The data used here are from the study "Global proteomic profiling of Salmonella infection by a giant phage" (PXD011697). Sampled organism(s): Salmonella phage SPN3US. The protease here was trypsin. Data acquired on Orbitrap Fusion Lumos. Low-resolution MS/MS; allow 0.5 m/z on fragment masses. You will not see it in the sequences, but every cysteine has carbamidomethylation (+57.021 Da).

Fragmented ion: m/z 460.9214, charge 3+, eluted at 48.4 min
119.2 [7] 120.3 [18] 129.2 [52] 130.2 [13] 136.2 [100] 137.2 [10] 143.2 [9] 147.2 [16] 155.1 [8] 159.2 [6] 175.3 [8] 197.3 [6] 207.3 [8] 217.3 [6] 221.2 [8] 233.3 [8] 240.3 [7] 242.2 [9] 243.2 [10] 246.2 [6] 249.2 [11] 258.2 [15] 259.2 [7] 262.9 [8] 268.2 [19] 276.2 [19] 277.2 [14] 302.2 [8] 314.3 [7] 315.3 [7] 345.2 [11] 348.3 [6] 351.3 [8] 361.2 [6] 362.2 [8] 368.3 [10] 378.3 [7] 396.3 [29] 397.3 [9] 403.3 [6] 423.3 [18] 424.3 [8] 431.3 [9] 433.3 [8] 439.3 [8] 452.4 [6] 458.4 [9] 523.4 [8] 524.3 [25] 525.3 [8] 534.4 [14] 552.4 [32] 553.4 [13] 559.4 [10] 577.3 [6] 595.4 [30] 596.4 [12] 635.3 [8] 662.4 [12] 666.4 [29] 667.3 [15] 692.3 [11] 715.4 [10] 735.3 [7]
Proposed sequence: GVKPGLYAATFEK
Probability: 0.99
Elemental formula: C65H101N15O18
Theoretical neutral mass: 1379.7449 Da
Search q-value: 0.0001
Protein match: Uncharacterized protein (SPN3US_0263, G5DF06)
Protein's organism: Salmonella phage
Precursor neutral mass: 1379.742 Da
Ions assigned:
m/z 147.2: y1
m/z 276.2: y2
m/z 423.3: y3
m/z 524.3: y4
m/z 262.9: y4++
m/z 595.4: y5
m/z 666.4: y6
m/z 662.4: y12++
m/z 143.2: b3++
m/z 439.3: b5
m/z 552.4: b6
m/z 715.4: b7
m/z 577.3: y5-H2O
m/z 534.4: b6-H2O
m/z 129.2: a2 or y1-H2O
m/z 120.3: Imm-F
m/z 136.2: Imm-Y
m/z 525.3: y4 iso1
m/z 596.4: y5 iso1
m/z 667.3: y6 iso1